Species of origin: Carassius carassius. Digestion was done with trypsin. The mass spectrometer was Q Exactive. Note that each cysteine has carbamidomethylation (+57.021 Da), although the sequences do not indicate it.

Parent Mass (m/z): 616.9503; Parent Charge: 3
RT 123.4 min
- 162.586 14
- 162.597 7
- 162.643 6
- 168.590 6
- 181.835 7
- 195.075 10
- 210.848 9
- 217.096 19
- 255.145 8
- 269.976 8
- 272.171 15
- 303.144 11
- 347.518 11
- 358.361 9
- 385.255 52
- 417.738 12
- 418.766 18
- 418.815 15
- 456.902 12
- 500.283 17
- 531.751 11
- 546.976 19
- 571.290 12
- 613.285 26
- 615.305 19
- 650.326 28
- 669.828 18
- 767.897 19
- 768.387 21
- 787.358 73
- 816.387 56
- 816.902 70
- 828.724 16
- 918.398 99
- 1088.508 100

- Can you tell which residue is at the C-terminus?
  R, arginine.

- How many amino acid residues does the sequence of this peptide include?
  Residue count: 16.

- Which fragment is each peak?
  y2 +PR: 272.171
y3 +L: 385.255
y4 +D: 500.283
y5 +D: 615.305
y7 +GD: 787.358
y8 +M: 918.398
y10 +GL: 1088.508
y11++ +H: 613.285
y12++ +L: 669.828
y14++ +PV: 767.897
b9++: 531.751
y2-NH3: 255.145
b2-H3PO4: 217.096

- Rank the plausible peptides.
  1) FS[+79.9663]PVLHGLMGDDDLPR | 98%

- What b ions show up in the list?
  b9.